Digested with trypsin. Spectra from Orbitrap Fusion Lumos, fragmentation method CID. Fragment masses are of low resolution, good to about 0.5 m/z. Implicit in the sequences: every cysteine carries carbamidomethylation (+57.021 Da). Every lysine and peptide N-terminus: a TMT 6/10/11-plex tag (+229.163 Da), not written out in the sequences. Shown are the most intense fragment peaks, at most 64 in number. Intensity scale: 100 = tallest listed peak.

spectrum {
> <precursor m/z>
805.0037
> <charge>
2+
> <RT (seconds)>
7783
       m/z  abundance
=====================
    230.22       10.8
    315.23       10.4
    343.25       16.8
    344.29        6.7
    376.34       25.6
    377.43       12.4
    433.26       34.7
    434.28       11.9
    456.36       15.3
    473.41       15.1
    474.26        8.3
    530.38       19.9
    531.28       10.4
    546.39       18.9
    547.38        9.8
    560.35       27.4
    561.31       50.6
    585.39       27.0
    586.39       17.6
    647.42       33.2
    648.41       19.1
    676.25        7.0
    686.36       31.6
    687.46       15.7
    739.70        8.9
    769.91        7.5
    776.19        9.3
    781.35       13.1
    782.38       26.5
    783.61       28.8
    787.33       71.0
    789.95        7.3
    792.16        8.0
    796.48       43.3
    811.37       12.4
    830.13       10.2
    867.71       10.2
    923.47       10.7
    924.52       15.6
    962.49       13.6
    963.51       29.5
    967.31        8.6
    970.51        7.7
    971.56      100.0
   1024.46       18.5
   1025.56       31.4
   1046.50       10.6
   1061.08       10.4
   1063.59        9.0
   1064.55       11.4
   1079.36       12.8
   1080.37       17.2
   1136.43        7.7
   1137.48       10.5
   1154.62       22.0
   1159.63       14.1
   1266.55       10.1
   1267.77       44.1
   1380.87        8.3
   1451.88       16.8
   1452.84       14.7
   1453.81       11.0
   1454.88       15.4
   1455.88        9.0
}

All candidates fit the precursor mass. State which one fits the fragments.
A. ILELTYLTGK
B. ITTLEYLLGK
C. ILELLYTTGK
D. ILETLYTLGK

D. For the b and y ions, the match counts are 9 for A, 8 for B, 8 for C and 13 for D.

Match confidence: 99%
Fragment matches:
  315.23 a1
  343.25 b1
  376.34 y1
  433.26 y2
  434.28 y2 M+1
  456.36 b2
  546.39 y3
  585.39 b3
  647.42 y4
  686.36 b4
  687.46 b4 M+1
  796.48 precursor-18^2+
  923.47 y6
  962.49 b6
  1063.59 b7